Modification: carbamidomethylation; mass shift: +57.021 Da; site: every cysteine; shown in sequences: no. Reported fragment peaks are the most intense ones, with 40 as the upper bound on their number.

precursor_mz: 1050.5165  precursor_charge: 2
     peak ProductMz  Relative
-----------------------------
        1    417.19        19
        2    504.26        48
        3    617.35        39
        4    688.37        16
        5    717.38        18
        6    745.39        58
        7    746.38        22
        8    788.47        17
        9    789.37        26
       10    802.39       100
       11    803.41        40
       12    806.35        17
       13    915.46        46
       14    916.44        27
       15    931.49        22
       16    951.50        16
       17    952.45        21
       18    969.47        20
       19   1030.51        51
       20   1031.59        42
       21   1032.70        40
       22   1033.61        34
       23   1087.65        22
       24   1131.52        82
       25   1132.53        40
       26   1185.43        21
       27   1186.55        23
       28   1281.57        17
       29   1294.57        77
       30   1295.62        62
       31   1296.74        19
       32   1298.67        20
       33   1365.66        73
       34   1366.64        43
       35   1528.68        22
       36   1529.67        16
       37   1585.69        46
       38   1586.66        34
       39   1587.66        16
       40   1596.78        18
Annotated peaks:
417.19,y4
504.26,y5 +S
617.35,y6 +L
688.37,y7 +A
745.39,y8 +G
802.39,y9 +G
915.46,y10 +L
1030.51,y11 +D
1131.52,y12 +T
1294.57,y13 +Y
1365.66,y14 +A
1528.68,y15 +Y
1585.69,y16 +G
806.35,b8
969.47,b9 +Y
1185.43,b11 +TD
1298.67,b12 +L
1596.78,b16
717.38,b7-H2O
788.47,b8-H2O
789.37,b8-NH3
951.50,b9-H2O
952.45,b9-NH3
1281.57,b12-NH3
746.38,y8 isotope
803.41,y9 isotope
916.44,y10 isotope
1031.59,y11 isotope
1132.53,y12 isotope
1295.62,y13 isotope
1366.64,y14 isotope
1529.67,y15 isotope
1586.66,y16 isotope
Matches:
- NTVSLGYAYTDLGGALSGNAR: confident
Modified residues: none; Intensity explained: 87%; Cleavages seen: 13 of 20; Neutral mass: 2099.018 Da; Stretches of unproven order: N1-L5, G18-R21

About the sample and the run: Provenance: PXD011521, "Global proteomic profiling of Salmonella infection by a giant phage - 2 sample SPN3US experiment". Peptides were produced with trypsin as the protease. Source instrument: LTQ Orbitrap Velos. Low-resolution MS/MS; allow 0.5 m/z on fragment masses.